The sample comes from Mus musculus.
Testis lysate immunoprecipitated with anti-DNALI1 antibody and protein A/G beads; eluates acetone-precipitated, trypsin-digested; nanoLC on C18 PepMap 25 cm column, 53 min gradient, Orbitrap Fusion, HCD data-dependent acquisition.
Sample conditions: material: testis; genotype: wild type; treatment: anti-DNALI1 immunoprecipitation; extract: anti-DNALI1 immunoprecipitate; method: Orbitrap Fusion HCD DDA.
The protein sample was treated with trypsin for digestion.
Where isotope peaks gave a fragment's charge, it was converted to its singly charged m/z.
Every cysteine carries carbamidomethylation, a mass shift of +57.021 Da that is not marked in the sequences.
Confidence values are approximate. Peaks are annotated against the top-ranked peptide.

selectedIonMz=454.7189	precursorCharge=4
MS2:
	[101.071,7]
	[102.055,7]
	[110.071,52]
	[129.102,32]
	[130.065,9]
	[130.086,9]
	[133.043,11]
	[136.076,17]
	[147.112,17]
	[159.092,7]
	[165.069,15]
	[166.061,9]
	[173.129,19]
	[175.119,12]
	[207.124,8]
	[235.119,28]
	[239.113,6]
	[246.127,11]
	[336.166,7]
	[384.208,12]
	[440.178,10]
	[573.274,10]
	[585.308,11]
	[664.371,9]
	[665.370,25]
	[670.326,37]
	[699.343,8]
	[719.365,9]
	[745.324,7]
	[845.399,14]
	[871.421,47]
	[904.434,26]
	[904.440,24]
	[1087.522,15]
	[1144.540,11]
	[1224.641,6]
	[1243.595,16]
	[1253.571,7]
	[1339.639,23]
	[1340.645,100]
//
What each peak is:
y1 +R 175.119
y6 670.326
y8 +PH 904.440
y12 1340.645
b5 573.274
b11 1243.595
THP internal 336.166
immonium Q 101.071
immonium H 110.071
Peptide: M(ox)QSLPTTHPHPHSSSR - 70%
Observed mass: 1814.846 Da